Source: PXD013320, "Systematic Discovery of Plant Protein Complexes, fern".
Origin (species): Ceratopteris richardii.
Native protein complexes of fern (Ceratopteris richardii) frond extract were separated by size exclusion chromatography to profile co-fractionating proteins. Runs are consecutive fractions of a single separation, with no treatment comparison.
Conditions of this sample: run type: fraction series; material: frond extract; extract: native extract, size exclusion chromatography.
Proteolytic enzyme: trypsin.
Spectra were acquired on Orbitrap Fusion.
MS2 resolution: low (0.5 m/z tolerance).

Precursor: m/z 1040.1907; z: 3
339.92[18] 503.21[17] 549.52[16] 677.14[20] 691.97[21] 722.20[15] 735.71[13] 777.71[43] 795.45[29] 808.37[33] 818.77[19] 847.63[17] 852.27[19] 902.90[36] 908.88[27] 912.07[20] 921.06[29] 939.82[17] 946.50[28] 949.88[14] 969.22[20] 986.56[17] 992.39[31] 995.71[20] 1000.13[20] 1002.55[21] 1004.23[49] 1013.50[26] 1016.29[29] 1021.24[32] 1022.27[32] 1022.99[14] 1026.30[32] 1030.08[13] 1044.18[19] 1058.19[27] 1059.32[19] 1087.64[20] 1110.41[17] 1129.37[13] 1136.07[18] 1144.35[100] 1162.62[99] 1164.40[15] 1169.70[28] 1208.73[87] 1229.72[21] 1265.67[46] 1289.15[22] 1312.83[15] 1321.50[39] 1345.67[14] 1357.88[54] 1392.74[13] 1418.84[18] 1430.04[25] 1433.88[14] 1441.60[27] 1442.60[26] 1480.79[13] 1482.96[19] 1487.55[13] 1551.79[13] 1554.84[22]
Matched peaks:
mz,ion
549.52,y5
1208.73,y12
1229.72,b11
1265.67,y13
1321.50,b26²⁺
1441.60,b13
1442.60,b13 13C
1554.84,b14
Putative IDs:
1. QFVNDPQTEGIVLIGEIGGSAEEDAAAFIK (90%)
Calculated monoisotopic mass: 3117.5506 Da; Error: -0.1 ppm; Bonds covered: 7 of 29; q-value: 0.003; Source protein: Succinate--CoA ligase [ADP-forming] subunit alpha, mitochondrial (KP509_03G102700, A0A8T2V9Z0); Residues: 219-248; Protein's organism: Ceratopteris richardii; Precursor neutral mass: 3117.550 Da